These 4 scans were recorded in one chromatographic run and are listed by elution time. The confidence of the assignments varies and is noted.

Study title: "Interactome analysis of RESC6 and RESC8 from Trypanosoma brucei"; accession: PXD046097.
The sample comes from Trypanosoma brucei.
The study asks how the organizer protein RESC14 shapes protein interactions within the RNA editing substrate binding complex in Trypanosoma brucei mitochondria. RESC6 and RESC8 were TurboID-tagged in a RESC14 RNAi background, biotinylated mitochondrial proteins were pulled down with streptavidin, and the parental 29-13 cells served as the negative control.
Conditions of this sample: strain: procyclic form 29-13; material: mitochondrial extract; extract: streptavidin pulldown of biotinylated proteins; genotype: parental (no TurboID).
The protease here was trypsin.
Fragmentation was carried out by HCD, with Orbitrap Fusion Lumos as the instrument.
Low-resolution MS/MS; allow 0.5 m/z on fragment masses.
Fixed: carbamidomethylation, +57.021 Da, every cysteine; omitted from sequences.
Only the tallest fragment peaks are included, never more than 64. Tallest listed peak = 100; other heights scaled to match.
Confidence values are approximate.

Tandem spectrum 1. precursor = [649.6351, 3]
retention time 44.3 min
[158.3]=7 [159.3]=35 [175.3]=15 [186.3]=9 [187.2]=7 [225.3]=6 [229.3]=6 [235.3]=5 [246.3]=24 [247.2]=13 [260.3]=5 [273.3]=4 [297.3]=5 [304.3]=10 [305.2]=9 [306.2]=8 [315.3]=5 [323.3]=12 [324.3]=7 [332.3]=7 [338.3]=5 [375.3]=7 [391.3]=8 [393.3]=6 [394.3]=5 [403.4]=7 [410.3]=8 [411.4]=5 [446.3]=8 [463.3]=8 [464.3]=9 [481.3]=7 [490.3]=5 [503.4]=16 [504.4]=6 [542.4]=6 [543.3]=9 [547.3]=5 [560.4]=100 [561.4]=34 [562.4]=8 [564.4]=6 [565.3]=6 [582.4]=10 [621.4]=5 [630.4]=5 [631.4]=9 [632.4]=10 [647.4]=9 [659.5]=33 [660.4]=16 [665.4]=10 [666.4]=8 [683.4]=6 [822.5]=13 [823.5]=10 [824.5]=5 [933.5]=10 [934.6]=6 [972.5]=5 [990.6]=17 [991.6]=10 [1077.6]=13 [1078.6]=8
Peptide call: not identified

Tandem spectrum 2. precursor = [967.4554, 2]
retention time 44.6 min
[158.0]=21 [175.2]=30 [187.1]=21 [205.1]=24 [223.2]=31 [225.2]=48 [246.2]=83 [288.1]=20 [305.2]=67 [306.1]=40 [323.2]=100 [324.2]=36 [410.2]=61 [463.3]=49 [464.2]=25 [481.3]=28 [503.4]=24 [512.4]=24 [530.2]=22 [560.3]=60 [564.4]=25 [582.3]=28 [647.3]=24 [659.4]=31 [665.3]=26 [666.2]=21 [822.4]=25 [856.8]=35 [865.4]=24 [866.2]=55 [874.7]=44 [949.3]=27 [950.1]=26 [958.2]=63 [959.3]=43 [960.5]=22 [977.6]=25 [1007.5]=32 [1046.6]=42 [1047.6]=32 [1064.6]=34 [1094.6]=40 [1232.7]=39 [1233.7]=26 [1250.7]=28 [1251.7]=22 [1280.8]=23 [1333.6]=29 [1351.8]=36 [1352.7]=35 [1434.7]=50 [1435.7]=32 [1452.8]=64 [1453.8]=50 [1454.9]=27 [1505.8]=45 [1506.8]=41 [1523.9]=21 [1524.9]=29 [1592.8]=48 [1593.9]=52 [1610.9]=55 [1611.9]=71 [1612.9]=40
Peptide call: no confident match

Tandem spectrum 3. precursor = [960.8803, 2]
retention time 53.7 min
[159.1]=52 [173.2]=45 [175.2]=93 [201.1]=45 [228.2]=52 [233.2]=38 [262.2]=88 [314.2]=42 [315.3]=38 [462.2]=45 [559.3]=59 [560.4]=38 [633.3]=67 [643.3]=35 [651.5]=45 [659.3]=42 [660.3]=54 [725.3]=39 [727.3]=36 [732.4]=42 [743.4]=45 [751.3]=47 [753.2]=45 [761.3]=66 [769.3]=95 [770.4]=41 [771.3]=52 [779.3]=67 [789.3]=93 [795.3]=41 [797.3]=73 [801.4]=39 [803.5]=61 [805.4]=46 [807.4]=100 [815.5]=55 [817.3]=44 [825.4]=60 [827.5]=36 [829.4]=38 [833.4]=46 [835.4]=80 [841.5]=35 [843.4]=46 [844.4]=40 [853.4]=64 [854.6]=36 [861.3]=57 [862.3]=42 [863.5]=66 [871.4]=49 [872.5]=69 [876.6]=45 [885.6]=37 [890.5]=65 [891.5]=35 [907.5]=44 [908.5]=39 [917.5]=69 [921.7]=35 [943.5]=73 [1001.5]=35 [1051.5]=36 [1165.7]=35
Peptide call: unidentified

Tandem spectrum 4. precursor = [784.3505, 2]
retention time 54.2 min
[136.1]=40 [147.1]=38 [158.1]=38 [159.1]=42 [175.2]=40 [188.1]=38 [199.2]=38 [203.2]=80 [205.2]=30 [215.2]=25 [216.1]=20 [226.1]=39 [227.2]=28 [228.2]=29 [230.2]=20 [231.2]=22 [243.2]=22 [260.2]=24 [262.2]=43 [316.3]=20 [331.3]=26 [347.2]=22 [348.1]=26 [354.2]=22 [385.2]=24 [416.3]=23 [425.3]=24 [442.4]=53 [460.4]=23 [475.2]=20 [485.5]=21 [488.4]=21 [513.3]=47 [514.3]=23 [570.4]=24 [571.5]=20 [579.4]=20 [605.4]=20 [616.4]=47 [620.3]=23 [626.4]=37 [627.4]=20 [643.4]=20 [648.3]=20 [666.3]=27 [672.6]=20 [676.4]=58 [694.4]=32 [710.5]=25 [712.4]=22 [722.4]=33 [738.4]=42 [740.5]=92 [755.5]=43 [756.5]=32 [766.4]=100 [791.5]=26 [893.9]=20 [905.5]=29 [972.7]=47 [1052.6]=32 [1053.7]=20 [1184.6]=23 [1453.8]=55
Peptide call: unidentified